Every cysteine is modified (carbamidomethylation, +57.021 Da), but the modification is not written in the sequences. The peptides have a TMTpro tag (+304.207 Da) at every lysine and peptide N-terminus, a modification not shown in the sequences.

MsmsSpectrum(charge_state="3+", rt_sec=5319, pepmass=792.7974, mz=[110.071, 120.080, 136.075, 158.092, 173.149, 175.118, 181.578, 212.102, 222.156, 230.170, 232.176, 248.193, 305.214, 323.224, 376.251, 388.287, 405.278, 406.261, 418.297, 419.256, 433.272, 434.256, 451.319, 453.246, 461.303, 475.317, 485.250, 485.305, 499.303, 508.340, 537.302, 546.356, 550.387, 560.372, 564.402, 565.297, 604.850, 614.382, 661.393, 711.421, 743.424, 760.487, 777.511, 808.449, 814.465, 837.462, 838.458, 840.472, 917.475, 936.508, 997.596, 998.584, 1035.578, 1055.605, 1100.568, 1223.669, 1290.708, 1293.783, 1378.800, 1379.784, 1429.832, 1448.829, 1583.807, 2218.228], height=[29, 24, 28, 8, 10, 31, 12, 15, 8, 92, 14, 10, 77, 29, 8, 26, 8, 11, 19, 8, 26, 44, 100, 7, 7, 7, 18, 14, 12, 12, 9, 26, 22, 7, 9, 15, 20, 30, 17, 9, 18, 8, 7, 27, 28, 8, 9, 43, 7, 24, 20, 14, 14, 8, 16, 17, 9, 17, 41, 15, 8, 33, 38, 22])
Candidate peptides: {"EMKPNLGAIAEYK": 0.99}
Elemental formula: C89[13C]21H181N19[15N]6O29S; Mass error: -0.0 ppm; Explained intensity: 39%; Cleavages seen: 10 of 12; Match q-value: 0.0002; Residues whose order the peaks leave open: P4-N5, A8-I9
Assigned peaks: 451.319 y1; 614.382 y2; 743.424 y3; 814.465 y4; 998.584 y6; 1055.605 y7; 1379.784 y10; 434.256 b1; 565.297 b2; 997.596 b3; 499.303 b3 2+; 604.850 b5 2+; 661.393 b6 2+; 1378.800 b7; 406.261 a1; 537.302 a2; 453.246 internal PNLGA; 136.075 Y immonium; 305.214 cleaved tag

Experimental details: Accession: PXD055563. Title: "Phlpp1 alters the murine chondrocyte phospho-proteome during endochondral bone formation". This one is from Mus musculus. Sample details: material: chondrocytes; extract: total protein (unenriched); fraction: 12. The digesting enzyme was trypsin. Spectra from Orbitrap Fusion Lumos.